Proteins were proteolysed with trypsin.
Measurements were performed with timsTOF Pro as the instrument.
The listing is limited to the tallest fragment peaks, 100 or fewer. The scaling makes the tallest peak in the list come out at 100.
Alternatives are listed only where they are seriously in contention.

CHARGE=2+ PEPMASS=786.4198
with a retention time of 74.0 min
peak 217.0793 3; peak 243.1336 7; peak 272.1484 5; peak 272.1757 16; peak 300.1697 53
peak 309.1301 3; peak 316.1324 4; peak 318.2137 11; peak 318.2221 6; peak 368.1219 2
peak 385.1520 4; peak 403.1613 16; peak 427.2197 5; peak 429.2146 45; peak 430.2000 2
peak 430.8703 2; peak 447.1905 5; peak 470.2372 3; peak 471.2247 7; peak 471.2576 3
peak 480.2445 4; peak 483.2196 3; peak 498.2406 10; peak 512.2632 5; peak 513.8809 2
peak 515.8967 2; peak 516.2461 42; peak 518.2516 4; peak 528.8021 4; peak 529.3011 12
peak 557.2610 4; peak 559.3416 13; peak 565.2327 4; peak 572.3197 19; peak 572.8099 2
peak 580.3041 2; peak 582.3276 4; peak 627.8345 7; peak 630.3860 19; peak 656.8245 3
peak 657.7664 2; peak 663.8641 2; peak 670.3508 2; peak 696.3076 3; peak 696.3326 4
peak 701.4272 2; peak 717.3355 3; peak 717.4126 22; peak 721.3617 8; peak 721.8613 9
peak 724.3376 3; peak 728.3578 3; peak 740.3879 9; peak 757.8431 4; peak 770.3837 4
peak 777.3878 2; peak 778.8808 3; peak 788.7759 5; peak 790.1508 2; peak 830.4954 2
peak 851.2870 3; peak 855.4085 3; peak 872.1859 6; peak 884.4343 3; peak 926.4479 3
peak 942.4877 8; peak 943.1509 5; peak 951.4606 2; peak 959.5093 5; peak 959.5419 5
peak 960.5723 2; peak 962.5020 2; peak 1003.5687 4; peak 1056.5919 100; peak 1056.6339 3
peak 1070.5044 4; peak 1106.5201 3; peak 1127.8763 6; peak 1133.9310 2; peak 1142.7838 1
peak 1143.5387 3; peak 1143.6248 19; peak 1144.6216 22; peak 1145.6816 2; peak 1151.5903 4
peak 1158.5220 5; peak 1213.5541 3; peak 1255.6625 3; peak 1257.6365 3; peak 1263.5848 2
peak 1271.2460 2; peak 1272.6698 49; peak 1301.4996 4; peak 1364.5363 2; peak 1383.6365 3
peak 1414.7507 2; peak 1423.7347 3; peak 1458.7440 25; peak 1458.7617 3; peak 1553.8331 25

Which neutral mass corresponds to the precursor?
Subtract 1.00728 from the m/z and multiply the result by 2: 1570.825 Da.

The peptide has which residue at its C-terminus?
Lysine, K.

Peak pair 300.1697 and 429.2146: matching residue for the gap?
Gap of 129.0449 observed, consistent with residue mass 129.0426 for glutamate (E).

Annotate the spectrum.
y5+ = 559.3416, y6+ = 630.3860, y7+ = 717.4126, y8+ = 830.4954, y9+ = 959.5419, y10+ = 1056.5919, y10++ = 528.8021, y11+ = 1143.6248, y11++ = 572.3197, y12+ = 1272.6698, y13+ = 1458.7440, b2+ = 300.1697, b3+ = 429.2146, b4+ = 516.2461, y12-H2O++ = 627.8345, y13-NH3++ = 721.3617, b4-H2O+ = 498.2406, b6-H2O+ = 724.3376, a2+ = 272.1757, internal EL = 243.1336, internal WES-H2O = 385.1520, internal WES = 403.1613, internal SPEL = 427.2197, y13-NH3++ iso1 = 721.8613, y11+ iso1 = 1144.6216

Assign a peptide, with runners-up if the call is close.
1. IWESPELSAELGLK (high)

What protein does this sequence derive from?
Acetyl-CoA C-acetyltransferase (SAMN05444388_104264, A0A1M5MQS3), residues 348 to 361.

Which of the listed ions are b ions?
b2, b3 and b4.

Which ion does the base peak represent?
m/z 1056.5919 is identified as y10+, representing the last 10 residues (PELSAELGLK), charge 1+.

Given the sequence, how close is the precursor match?
The m/z should be 786.4194 in theory, so the error is +0.5 ppm.